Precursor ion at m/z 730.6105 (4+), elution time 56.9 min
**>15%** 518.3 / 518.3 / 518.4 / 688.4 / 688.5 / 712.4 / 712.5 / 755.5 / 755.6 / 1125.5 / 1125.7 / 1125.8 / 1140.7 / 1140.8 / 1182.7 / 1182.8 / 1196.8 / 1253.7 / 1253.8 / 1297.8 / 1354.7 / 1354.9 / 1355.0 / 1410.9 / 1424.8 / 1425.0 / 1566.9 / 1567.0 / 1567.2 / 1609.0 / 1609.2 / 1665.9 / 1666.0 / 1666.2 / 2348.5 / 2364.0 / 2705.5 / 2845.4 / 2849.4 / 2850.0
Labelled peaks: b14++ or y14++ = 755.5, y10 = 1125.7, y11 = 1196.8, y12 = 1297.8, y13 = 1410.9, y26++ = 1424.8, y15 = 1609.0
Peptide: AGSYEDC[+57.0215]KDADVVVITAGRPQKPGETR 0.90
Modifications: carbamidomethylation on C7
Calculated mass: 2918.4192 Da
Precursor error: -2.2 ppm
Intensity explained: 15%
Protein: L-lactate dehydrogenase (ldh, P62054)
Precursor neutral mass: 2918.413 Da
Order taken from the database: G2-V12, G18-R27

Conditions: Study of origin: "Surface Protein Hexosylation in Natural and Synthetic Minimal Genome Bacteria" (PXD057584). The study covers Mycoplasmoides genitalium G37 and Mycoplasma mycoides subsp. capri str. GM12. The sample: strain: JCVI-Syn3A; material: membrane-enriched cell fraction; genotype: synthetic minimal genome; medium: SP4 medium with 3 mg/mL maltose; time: stationary phase; extract: trypsin/Lys-C digest, C18 cleanup. The digesting enzyme was trypsin. Instrument | LTQ Orbitrap Velos Pro. The fragment scans are low resolution (about ±0.5 m/z).